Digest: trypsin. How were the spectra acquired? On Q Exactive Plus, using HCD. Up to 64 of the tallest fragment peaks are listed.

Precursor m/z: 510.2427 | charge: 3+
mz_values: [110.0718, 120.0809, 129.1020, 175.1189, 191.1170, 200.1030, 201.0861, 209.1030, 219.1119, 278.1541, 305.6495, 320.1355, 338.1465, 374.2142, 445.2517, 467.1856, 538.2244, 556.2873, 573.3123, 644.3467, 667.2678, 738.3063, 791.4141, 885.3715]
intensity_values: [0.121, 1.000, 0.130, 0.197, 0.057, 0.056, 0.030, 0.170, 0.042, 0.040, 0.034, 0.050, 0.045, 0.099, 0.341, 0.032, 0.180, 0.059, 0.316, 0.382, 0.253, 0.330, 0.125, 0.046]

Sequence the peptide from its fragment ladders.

The precursor appears at m/z 510.2427 with charge 3+; its neutral mass is 1527.706 Da.

y ladder from the C-terminus, baseline water + proton = 19.018:
y1 175.1189: +156.1011 = R
y3 374.2142: +199.0953 = a gap that may be A + Q (this step gives no order)
y4 445.2517: +71.0375 = A
y5 573.3123: +128.0606 = Q
y6 644.3467: +71.0344 = A
y7 791.4141: +147.0674 = F
What is left from the last y ion to MH+: 737.30 = residues left unassigned

b-ion series, N-terminus onward, starting at 1.007 (a proton):
b2 209.1030: +208.0957 = a gap that may be A + H (this step gives no order)
b3 338.1465: +129.0435 = E
b4 467.1856: +129.0391 = E
b5 538.2244: +71.0388 = A
b6 667.2678: +129.0434 = E
b7 738.3063: +71.0385 = A
b8 885.3715: +147.0652 = F

Sequence with mass gaps: [208.0957]EEAEAFAQA[199.0953]R.

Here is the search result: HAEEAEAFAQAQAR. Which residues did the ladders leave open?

208.0957 Da is HA, whose residues add up to 208.096.
199.0953 Da is QA, whose residues add up to 199.096.
Calculated mass 1527.707 Da; observed 1527.706 Da.

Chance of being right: 99%
Peak labels:
175.1189,y1
374.2142,y3
445.2517,y4
573.3123,y5
644.3467,y6
791.4141,y7
209.1030,b2
338.1465,b3
467.1856,b4
538.2244,b5
667.2678,b6
738.3063,b7
885.3715,b8
556.2873,y5-NH3
320.1355,b3-H2O
191.1170,int. AF-CO
200.1030,int. AQ
201.0861,int. AE
219.1119,int. AF
110.0718,imm H
120.0809,imm F